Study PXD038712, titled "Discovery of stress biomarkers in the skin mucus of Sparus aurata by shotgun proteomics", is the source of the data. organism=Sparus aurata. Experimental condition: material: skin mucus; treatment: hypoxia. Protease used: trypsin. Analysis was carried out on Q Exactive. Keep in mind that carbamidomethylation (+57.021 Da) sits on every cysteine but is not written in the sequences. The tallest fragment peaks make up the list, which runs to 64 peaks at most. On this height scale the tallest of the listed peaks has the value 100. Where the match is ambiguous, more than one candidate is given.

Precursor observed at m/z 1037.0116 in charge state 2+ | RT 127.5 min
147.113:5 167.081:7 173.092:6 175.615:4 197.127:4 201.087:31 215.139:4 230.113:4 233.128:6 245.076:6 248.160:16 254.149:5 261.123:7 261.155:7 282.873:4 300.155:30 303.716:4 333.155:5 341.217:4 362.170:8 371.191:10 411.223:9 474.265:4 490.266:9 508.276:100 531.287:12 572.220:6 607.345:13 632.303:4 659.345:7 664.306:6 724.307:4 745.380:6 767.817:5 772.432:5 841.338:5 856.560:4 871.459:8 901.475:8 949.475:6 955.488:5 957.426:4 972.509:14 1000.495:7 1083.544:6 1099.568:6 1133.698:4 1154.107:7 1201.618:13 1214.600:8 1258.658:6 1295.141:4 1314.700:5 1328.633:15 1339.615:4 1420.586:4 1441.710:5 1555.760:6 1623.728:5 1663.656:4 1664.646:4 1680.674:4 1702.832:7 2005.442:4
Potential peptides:
* AEVAFNLNDVETYVPYTK: 0.99
Elemental formula: C95H141N21O31
Theoretical neutral mass: 2072.0102 Da
Mass error: -0.8 ppm
Intensity explained: 61%
Backbone bonds with an ion: 15 of 17
Protein's organism: Sparus aurata
Neutral mass: 2072.009 Da
Order not shown by the fragments: A1-E2, T12-Y13
Fragment matches: 147.113 y1, 173.092 a2, 197.127 internal VP, 201.087 b2, 233.128 internal PY-28, 248.160 y2, 261.123 internal PY, 300.155 b3, 333.155 internal AFN, 362.170 internal PYT, 371.191 b4, 411.223 y3, 490.266 y4-18, 508.276 y4, 607.345 y5, 632.303 b6, 745.380 b7, 871.459 y7, 957.426 b9-17, 1000.495 y8, 1099.568 y9, 1214.600 y10, 1328.633 y11, 1441.710 y12, 1555.760 y13, 1702.832 y14